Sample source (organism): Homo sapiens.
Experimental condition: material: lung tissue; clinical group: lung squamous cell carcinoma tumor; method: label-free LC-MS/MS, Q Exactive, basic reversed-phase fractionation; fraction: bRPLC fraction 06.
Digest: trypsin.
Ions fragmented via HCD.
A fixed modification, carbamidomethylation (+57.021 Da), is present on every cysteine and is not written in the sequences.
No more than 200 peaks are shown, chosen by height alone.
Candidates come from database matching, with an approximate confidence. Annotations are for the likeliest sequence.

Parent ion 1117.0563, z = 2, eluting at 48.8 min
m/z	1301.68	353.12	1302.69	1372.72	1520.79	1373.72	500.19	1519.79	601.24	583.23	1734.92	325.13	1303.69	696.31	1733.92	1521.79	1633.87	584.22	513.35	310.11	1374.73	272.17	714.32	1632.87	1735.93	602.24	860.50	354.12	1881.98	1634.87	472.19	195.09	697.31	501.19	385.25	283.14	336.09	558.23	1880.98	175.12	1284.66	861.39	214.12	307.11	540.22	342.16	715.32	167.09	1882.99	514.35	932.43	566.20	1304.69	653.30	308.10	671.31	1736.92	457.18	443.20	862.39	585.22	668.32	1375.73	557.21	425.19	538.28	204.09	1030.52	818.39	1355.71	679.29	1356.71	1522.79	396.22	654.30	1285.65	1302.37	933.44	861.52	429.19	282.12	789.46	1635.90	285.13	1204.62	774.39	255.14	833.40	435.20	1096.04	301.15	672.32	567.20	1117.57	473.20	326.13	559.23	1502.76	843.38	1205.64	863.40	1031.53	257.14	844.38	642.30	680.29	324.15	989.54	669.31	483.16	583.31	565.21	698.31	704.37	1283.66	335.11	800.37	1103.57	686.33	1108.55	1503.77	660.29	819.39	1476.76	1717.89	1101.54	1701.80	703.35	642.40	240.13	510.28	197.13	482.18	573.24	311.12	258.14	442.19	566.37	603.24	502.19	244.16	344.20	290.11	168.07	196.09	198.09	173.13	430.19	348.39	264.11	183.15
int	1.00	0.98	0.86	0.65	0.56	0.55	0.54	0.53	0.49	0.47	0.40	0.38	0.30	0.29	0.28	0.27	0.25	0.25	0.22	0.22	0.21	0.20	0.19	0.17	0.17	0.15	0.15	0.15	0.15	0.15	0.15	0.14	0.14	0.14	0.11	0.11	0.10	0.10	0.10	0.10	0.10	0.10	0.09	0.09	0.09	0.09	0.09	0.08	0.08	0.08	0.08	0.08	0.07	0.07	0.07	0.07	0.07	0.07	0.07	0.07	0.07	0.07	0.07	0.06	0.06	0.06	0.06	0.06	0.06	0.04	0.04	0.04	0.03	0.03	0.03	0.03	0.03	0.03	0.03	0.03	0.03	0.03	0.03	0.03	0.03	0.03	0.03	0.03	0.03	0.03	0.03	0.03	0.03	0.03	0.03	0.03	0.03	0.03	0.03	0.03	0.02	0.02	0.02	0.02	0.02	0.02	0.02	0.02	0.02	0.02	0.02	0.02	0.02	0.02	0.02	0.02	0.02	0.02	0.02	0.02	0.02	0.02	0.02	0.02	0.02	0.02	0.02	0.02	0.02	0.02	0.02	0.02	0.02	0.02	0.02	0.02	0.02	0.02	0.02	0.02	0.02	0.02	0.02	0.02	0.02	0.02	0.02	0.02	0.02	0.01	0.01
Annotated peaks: 1301.68 [y11]; 353.12 [b3]; 1302.69 [y11 iso1]; 1372.72 [y12]; 1520.79 [y13 iso1]; 1373.72 [y12 iso1]; 500.19 [b4]; 1519.79 [y13]; 601.24 [b5]; 583.23 [b5-H2O]; 1734.92 [y15 iso1]; 325.13 [a3]; 1303.69 [y11 iso2]; 696.31 [b6-H2O]; 1733.92 [y15]; 1521.79 [y13 iso2]; 1633.87 [y14 iso1]; 513.35 [y4]; 1374.73 [y12 iso2]; 272.17 [y2]; 714.32 [b6]; 1632.87 [y14]; 1735.93 [y15 iso2]; 602.24 [b5 iso1]; 860.50 [y7]; 354.12 [b3 iso1]; 1881.98 [y16 iso1]; 1634.87 [y14 iso2]; 472.19 [a4]; 195.09 [int. GH]; 501.19 [b4 iso1]; 385.25 [y3]; 1880.98 [y16]; 175.12 [y1]; 1284.66 [y11-NH3]; 861.39 [b7]; 342.16 [int. GHF]; 715.32 [b6 iso1]; 167.09 [int. GH-CO]; 1882.99 [y16 iso2]; 514.35 [y4 iso1]; 932.43 [b8]; 1304.69 [y11 iso3]; 1736.92 [y15 iso3]; 443.20 [int. GHFT]; 862.39 [b7 iso1]; 1375.73 [y12 iso3]; 1355.71 [y12-NH3]; 1356.71 [y12-NH3 iso1]; 1522.79 [y13 iso3]; 1285.65 [y11-NH3 iso1]; 933.44 [b8 iso1]; 789.46 [y6]; 285.13 [int. HF]; 1204.62 [y10]; 255.14 [y2-NH3]; 833.40 [a7]; 473.20 [a4 iso1]; 326.13 [a3 iso1]; 1502.76 [y13-NH3]; 843.38 [b7-H2O]; 863.40 [b7 iso2]; 257.14 [int. HF-CO]; 844.38 [b7-H2O iso1]; 989.54 [y8]; 1283.66 [y11-H2O]; 335.11 [b3-H2O]; 686.33 [a6]; 1108.55 [precursor-NH3²⁺]; 1503.77 [y13-NH3 iso1]; 642.40 [y5]; 482.18 [b4-H2O]; 573.24 [a5]; 442.19 [int. PTNE]; 603.24 [b5 iso2]; 502.19 [b4 iso2]; 196.09 [int. GH iso1]
Top candidate: [Carbamyl]-DGHFTLFAPTNEAFEKLPR (99%)
Molecular formula: C102H149N27O30
Calculated mass: 2232.0964 Da
Mass error: +0.8 ppm
From protein: Periostin (POSTN, Q15063)
Residues: 266-284
Observed mass: 2232.098 Da